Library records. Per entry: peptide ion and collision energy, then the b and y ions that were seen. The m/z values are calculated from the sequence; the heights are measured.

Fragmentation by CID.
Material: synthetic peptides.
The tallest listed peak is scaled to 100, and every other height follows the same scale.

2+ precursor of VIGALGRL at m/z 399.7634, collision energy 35
213.160;32 = b2,
270.181;3 = b3,
334.216;3 = b7^2,
341.218;11 = b4,
345.224;18 = y3,
350.229;3 = y7^2,
454.302;11 = b5,
458.309;14 = y4,
529.346;3 = y5,
586.367;100 = y6,
667.425;2 = b7,
699.451;2 = y7

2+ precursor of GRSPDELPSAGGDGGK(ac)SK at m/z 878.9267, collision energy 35
301.162;4 = b3,
404.250;5 = y3,
453.220;1 = y10^2,
461.272;2 = y4,
470.230;2 = b9^2,
505.749;1 = b10^2,
513.242;57 = b5,
518.293;74 = y5,
558.288;4 = y12^2,
562.770;1 = b12^2,
620.284;1 = b13^2,
622.810;1 = y13^2,
633.320;8 = y6,
642.284;49 = b6,
648.794;2 = b14^2,
677.305;2 = b15^2,
680.323;1 = y14^2,
690.342;11 = y7,
728.849;9 = y15^2,
747.363;30 = y8,
755.368;91 = b7,
762.358;7 = b16^2,
772.365;11 = y16^2,
805.874;12 = b17^2,
818.400;10 = y9,
850.416;3 = y17^2,
852.421;9 = b8,
905.432;11 = y10,
939.453;8 = b9,
1002.485;100 = y11,
1010.490;24 = b10,
1067.512;10 = b11,
1115.569;28 = y12,
1124.533;5 = b12,
1239.560;98 = b13,
1244.612;36 = y13,
1296.582;2 = b14,
1353.603;6 = b15,
1456.691;6 = y15,
1523.708;19 = b16,
1543.724;4 = y16,
1610.740;6 = b17

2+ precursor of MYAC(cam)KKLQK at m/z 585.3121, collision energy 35
258.679;14 = y4^2,
275.171;9 = y2,
295.111;40 = b2,
322.726;3 = y5^2,
366.148;28 = b3,
388.255;29 = y3,
391.688;6 = b6^2,
402.742;12 = y6^2,
438.260;78 = y7^2,
448.230;9 = b7^2,
512.259;23 = b8^2,
516.350;43 = y4,
519.792;63 = y8^2,
526.179;29 = b4,
644.445;26 = y5,
654.274;17 = b5,
782.369;22 = b6,
804.476;49 = y6,
875.513;100 = y7,
895.453;31 = b7,
1023.511;43 = b8,
1038.576;14 = y8

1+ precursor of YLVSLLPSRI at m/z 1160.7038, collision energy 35
376.223;4 = b3,
463.255;5 = b4,
472.288;21 = y4,
576.339;14 = b5,
585.372;17 = y5,
689.423;20 = b6,
698.456;14 = y6,
785.488;13 = y7,
884.556;5 = y8,
997.640;3 = y9,
1029.609;100 = b9

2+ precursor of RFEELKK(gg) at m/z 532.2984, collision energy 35
261.156;10 = y1,
281.635;1 = b4^2,
304.177;10 = b2,
316.192;3 = y4^2,
338.177;2 = b5^2,
380.714;6 = y5^2,
389.251;50 = y2,
402.224;9 = b6^2,
433.219;41 = b3,
454.248;9 = y6^2,
502.335;59 = y3,
562.262;68 = b4,
631.377;34 = y4,
675.346;100 = b5,
760.420;14 = y5,
803.441;27 = b6,
907.488;15 = y6

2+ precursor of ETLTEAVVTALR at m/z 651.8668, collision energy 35
231.098;5 = b2,
288.203;17 = y2,
329.716;2 = y6^2,
344.182;5 = b3,
359.240;32 = y3,
429.756;3 = y8^2,
445.229;8 = b4,
460.288;77 = y4,
480.280;6 = y9^2,
536.822;15 = y10^2,
559.356;100 = y5,
574.272;23 = b5,
587.346;65 = y11^2,
645.309;3 = b6,
658.425;49 = y6,
729.462;66 = y7,
744.377;22 = b7,
843.446;25 = b8,
858.504;37 = y8,
944.494;14 = b9,
959.552;29 = y9,
1015.531;8 = b10,
1072.636;23 = y10,
1128.615;8 = b11,
1173.684;6 = y11

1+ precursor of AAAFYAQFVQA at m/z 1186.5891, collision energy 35
524.250;2 = b5,
592.309;3 = y5,
595.287;4 = b6,
663.346;2 = y6,
723.346;10 = b7,
826.409;2 = y7,
870.414;34 = b8,
969.483;100 = b9,
973.478;2 = y8,
1044.515;2 = y9,
1097.542;43 = b10

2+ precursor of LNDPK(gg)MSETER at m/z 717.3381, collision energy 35
228.134;1 = b2,
343.161;3 = b3,
405.209;4 = y3,
497.735;3 = y7^2,
534.252;3 = y4,
546.261;100 = y8^2,
603.775;27 = y9^2,
621.284;14 = y5,
630.282;2 = b10^2,
660.796;9 = y10^2,
682.352;3 = b5,
752.324;11 = y6,
813.392;5 = b6,
900.424;1 = b7,
994.462;2 = y7,
1029.467;2 = b8,
1091.515;11 = y8,
1206.542;5 = y9

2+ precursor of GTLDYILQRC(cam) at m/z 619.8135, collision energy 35
179.048;6 = y1,
272.160;3 = b3,
335.150;61 = y2,
387.187;13 = b4,
426.723;2 = y6^2,
463.208;72 = y3,
484.237;2 = y7^2,
530.793;37 = b9^2,
540.779;27 = y8^2,
550.251;27 = b5,
576.292;100 = y4,
591.303;31 = y9^2,
663.335;35 = b6,
689.376;43 = y5,
776.419;29 = b7,
852.440;27 = y6,
904.477;29 = b8,
967.467;14 = y7,
1060.579;46 = b9,
1080.551;3 = y8